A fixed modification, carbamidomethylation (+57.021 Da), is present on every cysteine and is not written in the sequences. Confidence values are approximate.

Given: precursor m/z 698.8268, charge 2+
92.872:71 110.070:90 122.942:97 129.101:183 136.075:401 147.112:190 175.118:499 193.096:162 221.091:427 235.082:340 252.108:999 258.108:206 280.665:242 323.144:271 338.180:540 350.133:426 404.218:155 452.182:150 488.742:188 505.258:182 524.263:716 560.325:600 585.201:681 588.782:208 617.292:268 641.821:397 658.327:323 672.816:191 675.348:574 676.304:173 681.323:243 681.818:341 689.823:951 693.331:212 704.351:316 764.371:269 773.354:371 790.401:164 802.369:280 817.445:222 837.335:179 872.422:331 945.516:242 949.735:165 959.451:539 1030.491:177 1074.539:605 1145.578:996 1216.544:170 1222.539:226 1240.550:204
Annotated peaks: y1 175.118 | y4 560.325 | y5 675.348 | y8++ 488.742 | y9++ 524.263 | y10++ 588.782 | y11++ 617.292 | b2 221.091 | b3 350.133 | b11 1222.539 | y5-NH3 658.327 | y6-NH3 773.354 | y7-NH3 872.422 | y8-NH3 959.451 | y9-NH3 1030.491 | y11-NH3 1216.544 | a2 193.096 | parent-H2O++ 689.823 | int(GEA) 258.108 | imm(Y) 136.075
Proposed peptide: YGEASVDDTQRR
Confidence: 99%
Mods: none
Elemental formula: C56H89N19O23
Cleavages seen: 7 of 11
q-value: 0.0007
Species: Toxoplasma gondii

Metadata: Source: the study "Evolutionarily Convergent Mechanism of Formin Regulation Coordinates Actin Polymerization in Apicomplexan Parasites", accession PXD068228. The sample is from Toxoplasma gondii ME49. Sample conditions: strain: ME49; extract: in-gel tryptic digest. Proteolysis: trypsin. Acquisition instrument: Orbitrap Eclipse.